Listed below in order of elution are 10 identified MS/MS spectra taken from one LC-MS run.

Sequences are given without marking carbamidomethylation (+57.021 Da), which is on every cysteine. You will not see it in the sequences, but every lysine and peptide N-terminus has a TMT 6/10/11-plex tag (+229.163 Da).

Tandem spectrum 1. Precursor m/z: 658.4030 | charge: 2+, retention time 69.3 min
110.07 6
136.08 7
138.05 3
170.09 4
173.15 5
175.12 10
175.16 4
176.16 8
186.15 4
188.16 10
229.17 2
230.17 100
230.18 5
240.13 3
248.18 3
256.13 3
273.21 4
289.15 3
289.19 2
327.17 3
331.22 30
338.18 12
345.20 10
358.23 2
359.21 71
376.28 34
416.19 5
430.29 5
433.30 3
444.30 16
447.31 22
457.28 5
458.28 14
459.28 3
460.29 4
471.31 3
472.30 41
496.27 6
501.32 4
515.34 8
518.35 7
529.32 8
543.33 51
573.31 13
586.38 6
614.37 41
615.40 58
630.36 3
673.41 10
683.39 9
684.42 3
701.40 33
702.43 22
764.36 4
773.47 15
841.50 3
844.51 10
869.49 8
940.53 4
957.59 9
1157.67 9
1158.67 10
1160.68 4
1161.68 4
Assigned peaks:
intact tag: 230.17
int PAA: 240.13
int ASP: 256.13
int AASP: 327.17
a1: 331.22
b1: 359.21
y1: 376.28
y2-NH3: 430.29
a2: 444.30
y2: 447.31
b2: 472.30
y3-NH3: 501.32
a3: 515.34
y3: 518.35
b3: 543.33
a4: 586.38
b4: 614.37
y4: 615.40
a5: 673.41
b5-H2O: 683.39
y5-H2O: 684.42
b5: 701.40
y5: 702.43
y6: 773.47
a7: 841.50
y7: 844.51
b7: 869.49
b8: 940.53
y8: 957.59
Interpretation: ELAASPAAK, 99%
Calculated mass: 1314.7913 Da; Error: +0.1 ppm; Cleavages seen: 8 of 8; Order not fixed by the main ion series: none

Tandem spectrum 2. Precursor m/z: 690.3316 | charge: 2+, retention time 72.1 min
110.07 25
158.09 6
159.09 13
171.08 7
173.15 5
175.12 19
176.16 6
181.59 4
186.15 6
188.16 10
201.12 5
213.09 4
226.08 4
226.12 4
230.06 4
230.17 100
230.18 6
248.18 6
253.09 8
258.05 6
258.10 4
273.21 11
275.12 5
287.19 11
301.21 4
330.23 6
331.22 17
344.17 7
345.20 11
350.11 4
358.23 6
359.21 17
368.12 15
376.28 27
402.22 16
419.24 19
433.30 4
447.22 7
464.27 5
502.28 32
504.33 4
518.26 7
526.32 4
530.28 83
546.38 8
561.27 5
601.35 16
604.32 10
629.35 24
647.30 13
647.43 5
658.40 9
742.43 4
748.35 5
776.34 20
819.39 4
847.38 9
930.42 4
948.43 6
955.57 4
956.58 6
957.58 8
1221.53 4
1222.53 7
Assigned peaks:
y1-NH3: 158.09
immonium W: 159.09
y1: 175.12
intact tag: 230.17
b1: 287.19
y2-NH3: 344.17
b2: 447.22
b3: 518.26
y5: 604.32
b4: 647.30
a5: 748.35
b5: 776.34
a6: 819.39
b6: 847.38
b7-H2O: 930.42
b7: 948.43
Interpretation: GCAEEATAWR, 99%
Calculated mass: 1378.6502 Da; Error: -1.2 ppm; Cleavages seen: 8 of 9; Order not fixed by the main ion series: A8-W9

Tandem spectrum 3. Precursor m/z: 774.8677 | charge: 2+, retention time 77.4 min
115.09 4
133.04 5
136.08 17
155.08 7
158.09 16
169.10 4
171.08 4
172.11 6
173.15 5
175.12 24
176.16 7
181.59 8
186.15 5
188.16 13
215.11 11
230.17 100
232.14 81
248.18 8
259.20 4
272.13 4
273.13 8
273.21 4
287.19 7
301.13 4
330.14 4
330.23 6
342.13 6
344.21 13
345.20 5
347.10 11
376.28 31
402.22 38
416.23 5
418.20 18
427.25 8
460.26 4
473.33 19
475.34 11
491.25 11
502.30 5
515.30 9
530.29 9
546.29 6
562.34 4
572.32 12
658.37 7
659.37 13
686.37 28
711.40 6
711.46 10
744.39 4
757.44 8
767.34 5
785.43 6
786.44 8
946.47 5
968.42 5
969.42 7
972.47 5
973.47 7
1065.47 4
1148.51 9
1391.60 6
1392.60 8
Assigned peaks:
immonium C(cam): 133.04
y1-NH3: 158.09
y1: 175.12
y2-NH3: 215.11
intact tag: 230.17
y2: 232.14
a1: 259.20
b1: 287.19
y3-NH3: 330.14
int CAD: 347.10
b2: 402.22
y4: 418.20
b3: 515.30
b4: 572.32
a5: 658.37
b5: 686.37
a6: 757.44
b6: 785.43
Interpretation: GDLGNVCADADGR, 99%
Calculated mass: 1547.7201 Da; Error: +0.5 ppm; Cleavages seen: 9 of 12; Order not fixed by the main ion series: C7-D9, A10-D11

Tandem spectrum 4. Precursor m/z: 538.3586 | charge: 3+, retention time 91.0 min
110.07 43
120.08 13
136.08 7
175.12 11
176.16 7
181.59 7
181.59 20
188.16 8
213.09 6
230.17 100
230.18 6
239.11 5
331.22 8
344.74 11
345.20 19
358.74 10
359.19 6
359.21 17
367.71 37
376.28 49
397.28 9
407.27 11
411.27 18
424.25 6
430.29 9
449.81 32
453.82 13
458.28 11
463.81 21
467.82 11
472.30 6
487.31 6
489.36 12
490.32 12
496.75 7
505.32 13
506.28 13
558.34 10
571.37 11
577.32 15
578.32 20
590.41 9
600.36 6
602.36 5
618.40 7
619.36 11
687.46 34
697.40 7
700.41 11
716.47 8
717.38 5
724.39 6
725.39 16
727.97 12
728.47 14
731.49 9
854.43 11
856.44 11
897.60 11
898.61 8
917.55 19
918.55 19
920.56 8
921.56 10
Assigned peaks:
intact tag: 230.17
a1: 331.22
b2++: 358.74
b1: 359.21
y1: 376.28
b3++: 407.27
b4++: 463.81
y2: 489.36
y3: 590.41
y4: 687.46
b2: 716.47
y6: 897.60
Interpretation: EKPLPTLK, 99%
Calculated mass: 1612.0532 Da; Error: +0.5 ppm; Cleavages seen: 7 of 7; Order not fixed by the main ion series: none

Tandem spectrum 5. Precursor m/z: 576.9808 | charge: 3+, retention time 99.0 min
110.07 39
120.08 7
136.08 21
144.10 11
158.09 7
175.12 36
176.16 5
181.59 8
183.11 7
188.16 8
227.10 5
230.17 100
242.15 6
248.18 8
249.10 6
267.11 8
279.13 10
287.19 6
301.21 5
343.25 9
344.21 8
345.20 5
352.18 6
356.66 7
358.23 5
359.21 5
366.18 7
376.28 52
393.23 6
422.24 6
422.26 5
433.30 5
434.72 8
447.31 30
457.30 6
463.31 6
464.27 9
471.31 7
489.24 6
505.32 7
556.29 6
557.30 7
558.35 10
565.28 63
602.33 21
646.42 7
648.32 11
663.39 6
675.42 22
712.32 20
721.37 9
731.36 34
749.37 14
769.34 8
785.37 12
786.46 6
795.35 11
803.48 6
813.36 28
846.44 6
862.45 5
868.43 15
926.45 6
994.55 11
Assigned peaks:
immonium Y: 136.08
intact tag: 230.17
b1: 287.19
y1: 376.28
a2: 422.26
y2: 447.31
y3-H2O: 558.35
b3: 565.28
b4-CH4SO: 648.32
y4: 675.42
b4: 712.32
b5-CH4SO: 749.37
a5: 785.37
y5-NH3: 786.46
b5-H2O: 795.35
y5: 803.48
b5: 813.36
b6-CH4SO: 862.45
b6: 926.45
Interpretation: GYDM(ox)TLQVEAK, 99%
Calculated mass: 1727.9170 Da; Error: +2.1 ppm; Cleavages seen: 8 of 10; Order not fixed by the main ion series: Y2-D3, V8-E9

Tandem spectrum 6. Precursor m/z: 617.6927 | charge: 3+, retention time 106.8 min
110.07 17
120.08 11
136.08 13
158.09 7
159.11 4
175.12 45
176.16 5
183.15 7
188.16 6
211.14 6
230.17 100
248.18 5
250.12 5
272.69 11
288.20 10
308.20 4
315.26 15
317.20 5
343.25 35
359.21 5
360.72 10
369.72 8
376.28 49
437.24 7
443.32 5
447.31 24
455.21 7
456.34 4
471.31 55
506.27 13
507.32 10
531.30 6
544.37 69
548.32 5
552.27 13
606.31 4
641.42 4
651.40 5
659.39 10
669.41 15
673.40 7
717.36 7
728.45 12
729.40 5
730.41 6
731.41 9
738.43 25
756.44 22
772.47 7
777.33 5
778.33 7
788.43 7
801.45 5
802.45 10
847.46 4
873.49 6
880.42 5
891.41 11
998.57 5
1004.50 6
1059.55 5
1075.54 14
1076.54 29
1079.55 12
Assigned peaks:
int PL-CO: 183.15
int PL: 211.14
intact tag: 230.17
y3++: 272.69
int PPL: 308.20
a1: 315.26
b1: 343.25
y1: 376.28
int PPLE: 437.24
a2: 443.32
y2: 447.31
int PLED: 455.21
b2: 471.31
y3: 544.37
y8++: 548.32
int PPLED: 552.27
a4: 641.42
b4-H2O: 651.40
y4: 659.39
b4: 669.41
a5: 728.45
b5-H2O: 738.43
b5: 756.44
y5: 788.43
y7: 998.57
Interpretation: LQPTSPPLEDPAK, 99%
Calculated mass: 1850.0555 Da; Error: +0.4 ppm; Cleavages seen: 10 of 12; Order not fixed by the main ion series: P3-T4, P7-L8

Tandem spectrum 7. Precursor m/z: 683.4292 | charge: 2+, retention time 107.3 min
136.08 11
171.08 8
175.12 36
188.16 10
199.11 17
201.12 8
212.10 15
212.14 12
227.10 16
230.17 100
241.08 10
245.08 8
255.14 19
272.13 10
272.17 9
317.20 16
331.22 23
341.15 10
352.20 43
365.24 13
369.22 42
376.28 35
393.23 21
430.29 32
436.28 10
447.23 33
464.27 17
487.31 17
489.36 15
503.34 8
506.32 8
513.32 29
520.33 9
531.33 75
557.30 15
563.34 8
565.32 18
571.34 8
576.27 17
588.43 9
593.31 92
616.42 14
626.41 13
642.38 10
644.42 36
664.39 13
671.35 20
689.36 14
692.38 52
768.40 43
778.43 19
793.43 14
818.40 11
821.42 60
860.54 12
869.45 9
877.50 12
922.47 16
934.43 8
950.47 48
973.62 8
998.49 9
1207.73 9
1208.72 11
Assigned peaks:
immonium Y: 136.08
intact tag: 230.17
a1: 365.24
y1: 376.28
b1: 393.23
y2: 489.36
b2: 506.32
b3: 563.34
y3: 588.43
b5: 778.43
y6: 860.54
b6: 877.50
y7: 973.62
Interpretation: YLGSQVLK, 90%
Calculated mass: 1364.8433 Da; Error: +0.4 ppm; Cleavages seen: 6 of 7; Order not fixed by the main ion series: S4-Q5
Apparently also in the isolation window: SFEVEEVETPNSTPPR (3+), giving y1 175.12, y2 272.17, y3 369.22, b2 464.27, y5 557.30, b3 593.31, y6 671.35, b4 692.38, y7 768.40, b5 821.42, y8 869.45, b6 950.47, y9 998.49

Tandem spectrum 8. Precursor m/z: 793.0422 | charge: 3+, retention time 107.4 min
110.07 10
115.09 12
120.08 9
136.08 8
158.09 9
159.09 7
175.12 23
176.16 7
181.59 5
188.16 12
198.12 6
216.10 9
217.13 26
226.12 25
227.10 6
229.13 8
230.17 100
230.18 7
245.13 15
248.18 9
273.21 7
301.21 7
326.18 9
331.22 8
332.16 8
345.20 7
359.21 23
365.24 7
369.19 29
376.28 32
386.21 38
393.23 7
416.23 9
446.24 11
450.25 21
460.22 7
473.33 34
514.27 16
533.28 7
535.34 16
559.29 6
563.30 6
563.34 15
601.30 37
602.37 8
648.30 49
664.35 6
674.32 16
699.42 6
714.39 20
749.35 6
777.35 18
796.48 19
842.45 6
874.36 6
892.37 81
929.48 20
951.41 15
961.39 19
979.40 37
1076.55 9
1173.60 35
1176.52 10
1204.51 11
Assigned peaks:
immonium F: 120.08
y1-NH3: 158.09
y1: 175.12
int PQ-CO: 198.12
int SQ: 216.10
int PF-CO: 217.13
int PQ: 226.12
y5++: 229.13
intact tag: 230.17
int PF: 245.13
a1: 331.22
int PFS: 332.16
b1: 359.21
y4-NH3: 369.19
y4: 386.21
b2: 446.24
int QPFS: 460.22
y6: 514.27
b3: 533.28
y7: 601.30
b4: 648.30
y8: 714.39
a5: 749.35
b5: 777.35
y9: 842.45
b6-H2O: 874.36
b6: 892.37
y10: 929.48
a7: 951.41
b7-H2O: 961.39
b7: 979.40
y11: 1076.55
y12: 1173.60
a9: 1176.52
b9: 1204.51
Interpretation: ESSDEDSPQPFSQLSGAPGGR, 99%
Calculated mass: 2376.1033 Da; Error: +0.6 ppm; Cleavages seen: 17 of 20; Order not fixed by the main ion series: P8-Q9, P18-G20

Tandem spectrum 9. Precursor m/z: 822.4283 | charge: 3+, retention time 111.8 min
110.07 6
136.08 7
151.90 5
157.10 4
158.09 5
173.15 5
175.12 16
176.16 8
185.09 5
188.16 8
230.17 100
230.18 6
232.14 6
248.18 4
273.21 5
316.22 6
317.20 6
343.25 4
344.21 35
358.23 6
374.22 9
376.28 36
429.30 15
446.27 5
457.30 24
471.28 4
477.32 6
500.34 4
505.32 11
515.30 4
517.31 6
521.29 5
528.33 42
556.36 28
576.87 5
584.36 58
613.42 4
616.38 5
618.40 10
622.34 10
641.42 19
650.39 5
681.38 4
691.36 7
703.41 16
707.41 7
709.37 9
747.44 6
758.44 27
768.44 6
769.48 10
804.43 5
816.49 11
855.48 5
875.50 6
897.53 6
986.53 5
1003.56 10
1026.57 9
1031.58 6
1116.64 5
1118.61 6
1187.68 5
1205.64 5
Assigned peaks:
y1-NH3: 158.09
y1: 175.12
intact tag: 230.17
y2: 232.14
b1: 317.20
b2: 374.22
y4: 446.27
b3: 471.28
y5: 517.31
a4: 556.36
b4: 584.36
y6: 616.38
y7: 703.41
b6: 768.44
y8: 816.49
b7: 855.48
y10: 1031.58
y11: 1118.61
y12: 1205.64
Interpretation: SGPLPSSSGSSSSSSQLSVATLGR, 99%
Calculated mass: 2464.2608 Da; Error: +0.9 ppm; Cleavages seen: 16 of 23; Order not fixed by the main ion series: P5-S6, S8-S12, S15-Q16, T21-L22
Apparently also in the isolation window: NIAIQQELEK (2+), giving y1 376.28, b2 457.30, y2 505.32, b3 528.33, y3 618.40, b4 641.42, y4 747.44, b5 769.48, y5 875.50, b6 897.53, y6 1003.56, b7 1026.57, y7 1116.64, y8 1187.68

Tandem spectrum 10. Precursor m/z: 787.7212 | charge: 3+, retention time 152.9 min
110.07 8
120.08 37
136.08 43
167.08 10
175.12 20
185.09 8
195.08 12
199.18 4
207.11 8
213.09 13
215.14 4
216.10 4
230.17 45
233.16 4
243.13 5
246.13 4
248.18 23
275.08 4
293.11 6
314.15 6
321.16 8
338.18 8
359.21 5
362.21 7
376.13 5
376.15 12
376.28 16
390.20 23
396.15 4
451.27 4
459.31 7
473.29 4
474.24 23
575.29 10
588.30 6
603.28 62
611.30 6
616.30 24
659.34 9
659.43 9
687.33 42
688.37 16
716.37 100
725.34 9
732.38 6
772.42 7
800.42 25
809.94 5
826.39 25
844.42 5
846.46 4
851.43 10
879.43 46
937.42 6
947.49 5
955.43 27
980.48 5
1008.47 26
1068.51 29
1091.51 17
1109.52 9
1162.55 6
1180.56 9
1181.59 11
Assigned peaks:
immonium Y: 136.08
y1: 175.12
int EL-CO: 215.14
int TN: 216.10
intact tag: 230.17
int EL: 243.13
int NC: 275.08
int YE: 293.11
y2-NH3: 321.16
y2: 338.18
b1: 359.21
int TNC: 376.13
y3: 451.27
b2: 474.24
a3: 575.29
b3: 603.28
y4: 611.30
a4: 688.37
b4: 716.37
y5: 725.34
y6: 826.39
a5: 851.43
b5: 879.43
y7-H2O: 937.42
y7: 955.43
a6: 980.48
b6: 1008.47
y8: 1068.51
b7-H2O: 1091.51
b7: 1109.52
b8-H2O: 1162.55
b8: 1180.56
y9: 1181.59
Interpretation: EDELYETAIIETNCIYR, 99%
Calculated mass: 2360.1409 Da; Error: +0.4 ppm; Cleavages seen: 16 of 16; Order not fixed by the main ion series: none

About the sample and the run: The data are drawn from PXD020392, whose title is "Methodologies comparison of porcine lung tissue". Origin (species): Sus scrofa domesticus. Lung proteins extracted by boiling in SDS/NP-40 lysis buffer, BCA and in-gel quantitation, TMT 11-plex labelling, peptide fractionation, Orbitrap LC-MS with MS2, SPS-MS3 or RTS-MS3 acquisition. Sample details: material: lung tissue; tmt mix: control and hydrogen sulfide inhalation lung samples; fraction: fraction 4. The proteins had been digested by trypsin. Precursors were fragmented using HCD; instrument: Orbitrap Fusion Lumos.